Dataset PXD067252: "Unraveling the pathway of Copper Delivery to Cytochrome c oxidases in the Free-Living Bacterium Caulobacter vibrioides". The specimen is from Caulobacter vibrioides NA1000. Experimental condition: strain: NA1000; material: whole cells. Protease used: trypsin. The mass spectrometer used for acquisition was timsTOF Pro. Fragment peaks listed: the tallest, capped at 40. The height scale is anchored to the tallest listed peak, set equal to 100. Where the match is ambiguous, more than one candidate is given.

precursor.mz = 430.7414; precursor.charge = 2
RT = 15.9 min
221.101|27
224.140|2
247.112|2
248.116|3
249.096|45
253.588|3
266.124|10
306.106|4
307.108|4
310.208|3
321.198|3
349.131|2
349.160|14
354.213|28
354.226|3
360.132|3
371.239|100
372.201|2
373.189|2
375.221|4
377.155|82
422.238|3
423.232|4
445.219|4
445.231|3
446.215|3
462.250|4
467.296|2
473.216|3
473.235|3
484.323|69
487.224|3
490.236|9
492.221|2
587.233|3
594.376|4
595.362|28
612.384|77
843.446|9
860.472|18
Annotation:
- 371.24: y3
- 484.32: y4
- 612.38: y5
- 375.22: y6^2+
- 249.10: b2
- 377.16: b3
- 490.24: b4
- 354.21: y3-NH3
- 467.30: y4-NH3
- 595.36: y5-NH3
- 360.13: b3-NH3
- 473.22: b4-NH3
- 221.10: a2
- 349.16: a3
- 860.47: p
- 266.12: internal-HQ
Top candidate: [-18.0106]-EHQLPVR, 90%
Molecular formula: C38H61N13O10; Precursor mass error: +2.1 ppm; Cleavages seen: 4 of 6; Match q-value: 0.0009; Source protein: Short-chain acyl-CoA hydrolase (CCNA_03342, A0A0H3CC32); Position in protein: 13-19; Precursor neutral mass: 859.468 Da